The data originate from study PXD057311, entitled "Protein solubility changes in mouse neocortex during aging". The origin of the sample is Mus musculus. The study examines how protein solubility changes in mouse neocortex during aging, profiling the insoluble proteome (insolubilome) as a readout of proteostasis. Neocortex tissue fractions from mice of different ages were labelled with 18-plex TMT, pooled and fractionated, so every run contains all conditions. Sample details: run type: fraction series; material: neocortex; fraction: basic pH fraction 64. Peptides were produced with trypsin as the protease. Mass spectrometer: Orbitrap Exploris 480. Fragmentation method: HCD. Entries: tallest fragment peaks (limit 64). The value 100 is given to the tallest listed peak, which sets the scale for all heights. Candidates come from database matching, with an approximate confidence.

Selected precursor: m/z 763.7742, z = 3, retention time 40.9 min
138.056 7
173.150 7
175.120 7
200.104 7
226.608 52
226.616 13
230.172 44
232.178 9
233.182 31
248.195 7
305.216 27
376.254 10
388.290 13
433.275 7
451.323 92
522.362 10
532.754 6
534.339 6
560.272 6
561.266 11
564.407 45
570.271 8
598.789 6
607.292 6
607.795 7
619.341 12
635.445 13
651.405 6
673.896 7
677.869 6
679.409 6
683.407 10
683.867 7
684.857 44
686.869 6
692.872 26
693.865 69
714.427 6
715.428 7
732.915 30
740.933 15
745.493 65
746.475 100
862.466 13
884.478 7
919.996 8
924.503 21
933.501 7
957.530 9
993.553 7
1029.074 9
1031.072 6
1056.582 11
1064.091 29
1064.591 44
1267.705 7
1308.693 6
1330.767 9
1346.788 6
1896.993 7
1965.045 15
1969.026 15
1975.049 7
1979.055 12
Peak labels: 305.216 [cleaved tag], 376.254 [b(1)], 433.275 [b(2)], 451.323 [y(1)], 522.362 [y(2)], 619.341 [b(4)], 651.405 [y(3)], 683.407 [b(9)²⁺], 714.427 [y(8)²⁺], 862.466 [b(7)], 884.478 [b(13)²⁺], 919.996 [b(14)²⁺], 924.503 [y(6)], 933.501 [b(8)], 957.530 [y(14)²⁺]
Candidate: [TMTpro]-AGGESGVAK[TMTpro]GSEEAK[TMTpro] (prob. 0.99)
Mods: a TMTpro tag on the N-terminus, a TMTpro tag on K9 and a TMTpro tag on K15
Precursor mass error: +9.3 ppm
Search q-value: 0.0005
Protein: Solute carrier family 12 member 2 (Slc12a2, P55012)
Residues: 117-131
Taxon: Mus musculus
Measured neutral mass: 2288.301 Da